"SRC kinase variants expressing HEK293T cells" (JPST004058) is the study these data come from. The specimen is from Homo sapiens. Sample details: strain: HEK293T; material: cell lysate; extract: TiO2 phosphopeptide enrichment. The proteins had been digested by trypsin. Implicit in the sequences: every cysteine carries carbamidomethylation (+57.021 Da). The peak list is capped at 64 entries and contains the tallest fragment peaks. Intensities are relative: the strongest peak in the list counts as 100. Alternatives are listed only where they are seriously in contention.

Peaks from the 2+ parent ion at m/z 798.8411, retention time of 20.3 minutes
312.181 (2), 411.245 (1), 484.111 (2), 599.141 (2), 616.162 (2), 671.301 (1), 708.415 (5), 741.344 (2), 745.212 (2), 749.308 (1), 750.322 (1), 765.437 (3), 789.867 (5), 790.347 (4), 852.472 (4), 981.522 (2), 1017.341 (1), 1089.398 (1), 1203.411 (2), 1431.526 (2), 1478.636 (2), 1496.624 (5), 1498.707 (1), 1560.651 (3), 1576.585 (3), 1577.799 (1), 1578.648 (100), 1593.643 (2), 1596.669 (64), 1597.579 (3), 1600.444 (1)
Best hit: QEY[+79.9663]DESGPSIVHR [0.90]
Elemental formula: C64H98N19O27P
Intensity explained: 38%
Bonds covered: 6 of 12
Neutral mass: 1595.668 Da
Residues the ladder does not order: Q1-D4, P8-I10, H12-R13
Annotation: 312.18 y2, 411.25 y3, 484.11 b3-NH3, 599.14 b4-NH3, 616.16 b4, 708.42 y6, 745.21 b5, 765.44 y7, 852.47 y8, 981.52 y9, 1596.67 precursor